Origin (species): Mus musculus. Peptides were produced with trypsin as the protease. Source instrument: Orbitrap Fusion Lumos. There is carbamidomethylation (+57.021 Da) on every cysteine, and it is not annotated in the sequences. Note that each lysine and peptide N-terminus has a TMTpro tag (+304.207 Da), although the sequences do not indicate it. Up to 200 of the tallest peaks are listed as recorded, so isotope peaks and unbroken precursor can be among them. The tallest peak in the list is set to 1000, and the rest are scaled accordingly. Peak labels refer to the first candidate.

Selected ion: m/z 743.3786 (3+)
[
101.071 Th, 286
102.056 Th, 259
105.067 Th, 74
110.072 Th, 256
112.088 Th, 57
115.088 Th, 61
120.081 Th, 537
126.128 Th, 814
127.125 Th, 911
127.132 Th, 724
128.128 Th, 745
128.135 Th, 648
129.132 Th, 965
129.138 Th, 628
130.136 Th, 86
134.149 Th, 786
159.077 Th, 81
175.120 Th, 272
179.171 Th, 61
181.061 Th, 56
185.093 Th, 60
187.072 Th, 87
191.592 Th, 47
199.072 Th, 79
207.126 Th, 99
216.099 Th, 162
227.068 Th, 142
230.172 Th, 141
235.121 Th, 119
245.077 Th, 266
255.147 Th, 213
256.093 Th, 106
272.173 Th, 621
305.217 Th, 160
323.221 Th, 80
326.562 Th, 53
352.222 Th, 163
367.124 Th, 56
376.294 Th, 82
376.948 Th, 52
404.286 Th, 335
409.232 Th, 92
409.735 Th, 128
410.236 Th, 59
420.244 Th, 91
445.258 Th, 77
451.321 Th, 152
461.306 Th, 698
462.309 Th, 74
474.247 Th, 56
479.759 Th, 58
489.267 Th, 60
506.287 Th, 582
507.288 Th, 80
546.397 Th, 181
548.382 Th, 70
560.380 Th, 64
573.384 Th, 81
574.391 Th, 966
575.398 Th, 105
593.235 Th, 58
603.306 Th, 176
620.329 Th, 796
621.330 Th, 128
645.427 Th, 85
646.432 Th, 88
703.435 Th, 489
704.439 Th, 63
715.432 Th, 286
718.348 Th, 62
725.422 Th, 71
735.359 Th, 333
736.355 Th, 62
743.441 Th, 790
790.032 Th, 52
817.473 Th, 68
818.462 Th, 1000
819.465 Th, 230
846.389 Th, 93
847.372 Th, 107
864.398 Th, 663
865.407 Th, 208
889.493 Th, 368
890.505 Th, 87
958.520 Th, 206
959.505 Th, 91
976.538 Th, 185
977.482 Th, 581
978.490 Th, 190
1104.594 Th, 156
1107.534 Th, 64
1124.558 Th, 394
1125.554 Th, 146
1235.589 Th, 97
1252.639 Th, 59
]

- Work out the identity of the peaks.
  175.120 y1 | 272.173 y2 | 409.232 y3 | 506.287 y4 | 620.329 y5 | 735.359 y6 | 864.398 y7 | 977.482 y8 | 1124.558 y9 | 404.286 b1 | 461.306 b2 | 574.391 b3 | 703.435 b4 | 818.462 b5 | 889.493 b6 | 976.538 b7 | 1104.594 b8 | 255.147 y2-NH3 | 603.306 y5-NH3 | 846.389 y7-H2O | 847.372 y7-NH3 | 1107.534 y9-NH3 | 1235.589 y10-NH3 | 958.520 b7-H2O | 376.294 a1 | 546.397 a3 | 159.077 int. AS | 187.072 int. DA | 207.126 int. PH-CO | 216.099 int. SQ | 227.068 int. ED-H2O | 235.121 int. PH | 245.077 int. ED | 101.071 imm. Q | 102.056 imm. E | 110.072 imm. H | 112.088 imm. R-NH3 | 120.081 imm. F | 305.217 intact tag | 126.128 reporter ion | 127.125 reporter ion | 127.132 reporter ion | 128.128 reporter ion | 128.135 reporter ion | 129.132 reporter ion | 129.138 reporter ion | 130.136 reporter ion | 134.149 reporter ion | 462.309 b2 M+1 | 507.288 y4 M+1 | 575.398 b3 M+1 | 621.330 y5 M+1 | 704.439 b4 M+1 | 819.465 b5 M+1 | 865.407 y7 M+1 | 978.490 y8 M+1 | 1125.554 y9 M+1

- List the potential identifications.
  1. VGIEDASQFIEDNPHPR, probability 0.90

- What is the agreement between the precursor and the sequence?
  That is an error of -2.4 ppm, since the calculated m/z is 743.3804.